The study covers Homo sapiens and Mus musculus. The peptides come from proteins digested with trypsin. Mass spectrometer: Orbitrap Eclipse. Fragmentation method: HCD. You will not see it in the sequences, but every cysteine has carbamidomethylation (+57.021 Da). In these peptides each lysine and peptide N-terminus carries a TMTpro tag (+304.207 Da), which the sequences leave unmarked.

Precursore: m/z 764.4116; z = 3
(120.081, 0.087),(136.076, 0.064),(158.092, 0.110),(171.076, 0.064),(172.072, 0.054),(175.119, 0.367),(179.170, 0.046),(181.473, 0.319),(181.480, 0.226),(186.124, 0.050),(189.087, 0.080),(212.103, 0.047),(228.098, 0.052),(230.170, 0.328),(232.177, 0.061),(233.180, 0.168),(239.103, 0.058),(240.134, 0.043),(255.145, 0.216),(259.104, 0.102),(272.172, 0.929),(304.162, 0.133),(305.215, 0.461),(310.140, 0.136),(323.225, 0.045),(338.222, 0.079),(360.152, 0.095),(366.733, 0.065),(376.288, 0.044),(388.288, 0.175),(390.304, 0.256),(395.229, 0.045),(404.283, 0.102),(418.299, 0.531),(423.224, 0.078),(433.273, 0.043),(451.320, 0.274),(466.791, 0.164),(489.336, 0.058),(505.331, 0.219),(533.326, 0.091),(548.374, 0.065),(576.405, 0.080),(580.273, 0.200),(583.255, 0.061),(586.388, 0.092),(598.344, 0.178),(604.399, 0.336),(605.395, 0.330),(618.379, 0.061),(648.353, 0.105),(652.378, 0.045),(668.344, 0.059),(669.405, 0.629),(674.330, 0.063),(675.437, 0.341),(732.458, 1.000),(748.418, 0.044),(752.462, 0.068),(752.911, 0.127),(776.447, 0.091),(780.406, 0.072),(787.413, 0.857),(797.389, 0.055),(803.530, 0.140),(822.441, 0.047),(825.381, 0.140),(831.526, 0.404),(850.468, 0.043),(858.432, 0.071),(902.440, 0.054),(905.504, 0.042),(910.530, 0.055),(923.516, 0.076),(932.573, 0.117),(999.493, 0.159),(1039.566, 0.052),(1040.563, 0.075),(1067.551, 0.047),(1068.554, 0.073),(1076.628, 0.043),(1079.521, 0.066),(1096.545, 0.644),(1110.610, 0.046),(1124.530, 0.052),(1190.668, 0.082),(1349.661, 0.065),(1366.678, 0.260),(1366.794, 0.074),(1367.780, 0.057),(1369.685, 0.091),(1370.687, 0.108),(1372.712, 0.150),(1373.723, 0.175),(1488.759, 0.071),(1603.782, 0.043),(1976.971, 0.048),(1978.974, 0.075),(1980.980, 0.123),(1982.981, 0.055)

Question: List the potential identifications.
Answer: LDDDKPPDICLEPR
Reliability: confident, 99%
Not ruled out: n/a

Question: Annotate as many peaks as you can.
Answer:
* 175.119 = y1
* 272.172 = y2
* 674.330 = y5
* 787.413 = y6
* 902.440 = y7
* 999.493 = y8
* 1096.545 = y9
* 822.441 = y11^2+
* 418.299 = b1
* 533.326 = b2
* 648.353 = b3
* 598.344 = b5^2+
* 752.911 = b8^2+
* 158.092 = y1-NH3
* 255.145 = y2-NH3
* 1079.521 = y9-NH3
* 390.304 = a1
* 505.331 = a2
* 310.140 = PPD internal
* 423.224 = PPDI internal
* 583.255 = PPDIC internal
* 305.215 = tag ion

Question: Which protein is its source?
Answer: PHD finger protein 24 (Phf24, Q80TL4, Mus musculus), residues 111 to 124.